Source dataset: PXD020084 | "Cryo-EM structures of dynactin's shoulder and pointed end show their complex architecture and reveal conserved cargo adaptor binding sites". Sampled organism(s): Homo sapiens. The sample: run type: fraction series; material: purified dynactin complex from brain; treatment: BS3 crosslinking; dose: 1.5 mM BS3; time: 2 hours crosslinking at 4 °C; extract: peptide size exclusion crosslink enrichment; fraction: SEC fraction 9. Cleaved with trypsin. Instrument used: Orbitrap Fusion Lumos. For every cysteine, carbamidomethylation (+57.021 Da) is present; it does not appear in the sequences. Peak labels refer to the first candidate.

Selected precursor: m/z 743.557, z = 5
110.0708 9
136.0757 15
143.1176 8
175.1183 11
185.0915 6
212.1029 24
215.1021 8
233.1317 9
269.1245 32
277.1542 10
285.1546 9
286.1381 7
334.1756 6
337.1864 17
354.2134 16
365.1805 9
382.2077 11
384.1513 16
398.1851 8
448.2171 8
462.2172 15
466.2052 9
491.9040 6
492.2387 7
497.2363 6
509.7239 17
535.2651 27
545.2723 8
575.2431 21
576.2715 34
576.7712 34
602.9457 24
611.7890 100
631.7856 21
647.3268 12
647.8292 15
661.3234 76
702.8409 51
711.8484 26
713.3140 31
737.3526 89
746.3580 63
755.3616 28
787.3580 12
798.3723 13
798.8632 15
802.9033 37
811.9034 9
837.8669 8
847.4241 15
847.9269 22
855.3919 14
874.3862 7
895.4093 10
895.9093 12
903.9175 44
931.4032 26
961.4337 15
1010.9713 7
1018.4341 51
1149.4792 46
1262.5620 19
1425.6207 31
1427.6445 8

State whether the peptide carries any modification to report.
The answer is yes: oxidation on M1.

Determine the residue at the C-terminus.
Residue: arginine (R).

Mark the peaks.
* 175.1183 = y1
* 535.2651 = y4
* 787.3580 = y6
* 874.3862 = y7
* 931.4032 = y8
* 466.2052 = y8^2
* 1018.4341 = y9
* 509.7239 = y9^2
* 1149.4792 = y10
* 575.2431 = y10^2
* 1262.5620 = y11
* 631.7856 = y11^2
* 1425.6207 = y12
* 713.3140 = y12^2
* 798.3723 = y14^2
* 855.3919 = y15^2
* 903.9175 = y16^2
* 602.9457 = y16^3
* 961.4337 = y17^2
* 1010.9713 = y18^2
* 398.1851 = b3
* 462.2172 = b8^2
* 576.2715 = b10^2
* 611.7890 = b11^2
* 661.3234 = b12^2
* 711.8484 = b13^2
* 755.3616 = b14^2
* 811.9034 = b15^2
* 847.4241 = b16^2
* 895.4093 = y16-NH3^2
* 702.8409 = b13-H2O^2
* 746.3580 = b14-H2O^2
* 802.9033 = b15-H2O^2
* 233.1317 = a2
* 212.1029 = internal PN
* 215.1021 = internal VD
* 269.1245 = internal PNG
* 277.1542 = internal IY
* 285.1546 = internal NGI
* 286.1381 = internal DAV
* 334.1756 = internal GIY
* 382.2077 = internal PNGI
* 384.1513 = internal DPNG
* 448.2171 = internal NGIY
* 545.2723 = internal PNGIY
* 110.0708 = Imm-H
* 136.0757 = Imm-Y
* 576.7712 = b10^2 13C
* 847.9269 = b16^2 13C
* 895.9093 = y16-NH3^2 13C

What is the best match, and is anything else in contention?
M[+15.9949]IHSMVAHLDAVTSLAVDPNGIYLMSGSHDCSIR
Reliability: good, 85%
Other possibilities: MIHSM[+15.9949]VAHLDAVTSLAVDPNGIYLMSGSHDCSIR (speculative, 10%)
Same sequence; the site is what is uncertain.